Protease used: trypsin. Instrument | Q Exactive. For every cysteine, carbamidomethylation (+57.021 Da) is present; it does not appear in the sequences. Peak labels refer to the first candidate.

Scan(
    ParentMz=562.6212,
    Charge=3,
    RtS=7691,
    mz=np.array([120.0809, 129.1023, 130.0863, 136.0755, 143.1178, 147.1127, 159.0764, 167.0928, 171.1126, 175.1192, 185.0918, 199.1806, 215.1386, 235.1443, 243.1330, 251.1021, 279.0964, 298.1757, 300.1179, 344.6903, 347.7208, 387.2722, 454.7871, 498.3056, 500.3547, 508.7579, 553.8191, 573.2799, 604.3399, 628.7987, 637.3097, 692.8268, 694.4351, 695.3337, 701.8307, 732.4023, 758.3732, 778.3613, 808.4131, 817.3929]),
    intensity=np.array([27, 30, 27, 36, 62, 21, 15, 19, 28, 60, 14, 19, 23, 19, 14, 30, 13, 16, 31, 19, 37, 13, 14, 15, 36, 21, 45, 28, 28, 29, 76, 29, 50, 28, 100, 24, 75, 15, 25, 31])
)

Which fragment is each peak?
175.1192 (y1 +R) | 344.6903 (y5^2) | 508.7579 (y8^2 +VND) | 573.2799 (y9^2 +E) | 637.3097 (y10^2 +Q) | 701.8307 (y11^2 +E) | 758.3732 (y12^2 +L) | 171.1126 (b2 +GL) | 628.7987 (y10-NH3^2) | 692.8268 (y11-H2O^2) | 143.1178 (a2) | 215.1386 (int. LE-CO) | 243.1330 (int. LE)

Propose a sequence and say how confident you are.
GLLEQEVNDREVER
Chance of being right: 99%

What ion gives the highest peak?
For m/z 701.8307, the assignment is y11^2: the last 11 residues (EQEVNDREVER), charge 2+.

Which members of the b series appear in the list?
b2.

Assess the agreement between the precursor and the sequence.
The computed m/z is 562.6200; the error is therefore +2.2 ppm.